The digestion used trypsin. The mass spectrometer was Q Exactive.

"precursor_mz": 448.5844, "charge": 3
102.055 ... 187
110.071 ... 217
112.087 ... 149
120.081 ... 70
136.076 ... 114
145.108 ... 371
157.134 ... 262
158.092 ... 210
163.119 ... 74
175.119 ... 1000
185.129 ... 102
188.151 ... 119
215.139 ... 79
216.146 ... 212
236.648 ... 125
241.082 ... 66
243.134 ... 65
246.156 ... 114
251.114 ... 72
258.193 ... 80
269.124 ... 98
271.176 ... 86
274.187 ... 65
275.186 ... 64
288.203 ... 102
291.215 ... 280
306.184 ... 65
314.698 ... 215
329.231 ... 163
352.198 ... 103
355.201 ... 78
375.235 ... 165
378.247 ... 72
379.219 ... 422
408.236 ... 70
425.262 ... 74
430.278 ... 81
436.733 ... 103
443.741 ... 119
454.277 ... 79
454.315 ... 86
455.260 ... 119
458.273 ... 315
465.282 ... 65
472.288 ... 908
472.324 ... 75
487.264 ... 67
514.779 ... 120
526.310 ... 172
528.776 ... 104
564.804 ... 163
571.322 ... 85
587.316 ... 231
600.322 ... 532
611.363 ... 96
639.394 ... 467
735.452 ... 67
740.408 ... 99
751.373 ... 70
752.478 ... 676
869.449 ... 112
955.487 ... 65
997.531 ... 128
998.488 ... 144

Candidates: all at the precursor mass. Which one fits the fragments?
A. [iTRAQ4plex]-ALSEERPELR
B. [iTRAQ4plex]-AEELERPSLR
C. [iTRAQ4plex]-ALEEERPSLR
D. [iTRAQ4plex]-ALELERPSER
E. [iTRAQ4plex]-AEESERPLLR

Pick C, [iTRAQ4plex]-ALEEERPSLR. The b and y ion matches total 6 for A, 12 for B, 15 for C, 6 for D and 5 for E.

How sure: 99%
Explained peaks: y1 (175.119), y2 (288.203), y3 (375.235), y4 (472.288), y4^2+ (236.648), y5^2+ (314.698), y6^2+ (379.219), y7^2+ (443.741), y9^2+ (564.804), b1 (216.146), b2 (329.231), b3 (458.273), b4 (587.316), b6^2+ (436.733), b8^2+ (528.776), y1-NH3 (158.092), y2-NH3 (271.176), y4-H2O (454.277), y4-NH3 (455.260), y5-NH3 (611.363), y5-NH3^2+ (306.184), y6-NH3 (740.408), y7-NH3 (869.449), y8-NH3 (998.488), a1 (188.151), a3 (430.278), int LE-CO (215.139), int LE (243.134), immonium E (102.055), immonium R-NH3 (112.087), intact tag (145.108)